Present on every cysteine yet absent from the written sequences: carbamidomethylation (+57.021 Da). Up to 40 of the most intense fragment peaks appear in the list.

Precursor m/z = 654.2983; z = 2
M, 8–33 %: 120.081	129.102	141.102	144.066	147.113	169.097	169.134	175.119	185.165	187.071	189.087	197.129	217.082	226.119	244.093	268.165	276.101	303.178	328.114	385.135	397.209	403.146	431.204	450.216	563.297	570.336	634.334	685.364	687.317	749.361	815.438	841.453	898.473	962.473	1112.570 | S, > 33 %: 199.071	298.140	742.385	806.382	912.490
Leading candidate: DTEGVGDAIM[Oxidation]QR
Estimated probability: 99%
Elemental formula: C51H86N16O22S; Calculated mass: 1306.5823 Da; Error: -0.2 ppm; Matched intensity: 57%; Bond coverage: 10 of 11; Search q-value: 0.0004; Protein match: SFRICE_020726 (SFRICE_020726, A0A2H1VW04); Protein positions: 323-334; Stretches of unproven order: D1-T2
Fragment annotation: 175.119 -> y1, 303.178 -> y2, 450.216 -> y3, 563.297 -> y4, 634.334 -> y5, 749.361 -> y6, 806.382 -> y7, 962.473 -> y9, 217.082 -> b2, 403.146 -> b4, 570.336 -> y5-64, 685.364 -> y6-64, 742.385 -> y7-64, 841.453 -> y8-64, 898.473 -> y9-64, 199.071 -> b2-18, 328.114 -> b3-18, 385.135 -> b4-18, 189.087 -> a2, 244.093 -> int. GDA

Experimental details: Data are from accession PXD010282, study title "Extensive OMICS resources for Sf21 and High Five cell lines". Species in the dataset: Spodoptera frugiperda and Trichoplusia ni. Recorded for this sample: strain: Sf21; material: cells; extract: tryptic peptides, high pH reversed-phase prefractionated; method: MaxQuant Andromeda peak list, HCD FTMS. Proteolysis was carried out with trypsin. The peak lists were processed by MaxQuant, which moves fragments of known charge to their 1+ m/z.